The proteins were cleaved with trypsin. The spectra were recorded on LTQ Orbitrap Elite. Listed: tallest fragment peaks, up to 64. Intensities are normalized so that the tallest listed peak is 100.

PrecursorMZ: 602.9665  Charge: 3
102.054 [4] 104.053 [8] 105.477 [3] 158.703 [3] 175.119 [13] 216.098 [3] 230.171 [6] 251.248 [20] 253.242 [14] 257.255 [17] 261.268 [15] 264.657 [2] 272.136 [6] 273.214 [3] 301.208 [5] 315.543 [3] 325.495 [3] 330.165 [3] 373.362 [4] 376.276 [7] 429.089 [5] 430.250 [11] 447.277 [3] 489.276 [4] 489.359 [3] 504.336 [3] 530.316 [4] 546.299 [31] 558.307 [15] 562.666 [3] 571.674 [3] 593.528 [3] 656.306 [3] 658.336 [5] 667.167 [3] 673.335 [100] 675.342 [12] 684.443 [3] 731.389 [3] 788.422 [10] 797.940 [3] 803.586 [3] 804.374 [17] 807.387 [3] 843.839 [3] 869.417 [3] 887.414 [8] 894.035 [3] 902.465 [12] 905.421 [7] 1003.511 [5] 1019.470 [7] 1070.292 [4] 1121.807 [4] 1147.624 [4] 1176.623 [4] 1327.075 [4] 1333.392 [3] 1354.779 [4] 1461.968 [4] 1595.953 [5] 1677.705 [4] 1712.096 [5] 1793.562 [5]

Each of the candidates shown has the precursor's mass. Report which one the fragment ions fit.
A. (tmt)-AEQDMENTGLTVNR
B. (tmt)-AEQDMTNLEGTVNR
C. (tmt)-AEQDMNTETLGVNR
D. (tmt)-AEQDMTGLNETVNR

Option B. A count of matched b and y ions gives 8 for A, 14 for B, 9 for C and 10 for D.

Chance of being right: 99%
Peak identities: 102.054 (imm. E); 104.053 (imm. M); 175.119 (y1); 216.098 (int TN); 230.171 (cleaved tag); 272.136 (y2-NH3); 273.214 (a1); 301.208 (b1); 430.250 (b2); 489.276 (y4); 530.316 (a3); 546.299 (y5); 558.307 (b3); 656.306 (b4-NH3); 673.335 (b4); 675.342 (y6); 788.422 (y7); 804.374 (b5); 887.414 (b6-H2O); 902.465 (y8); 905.421 (b6); 1003.511 (y9); 1019.470 (b7)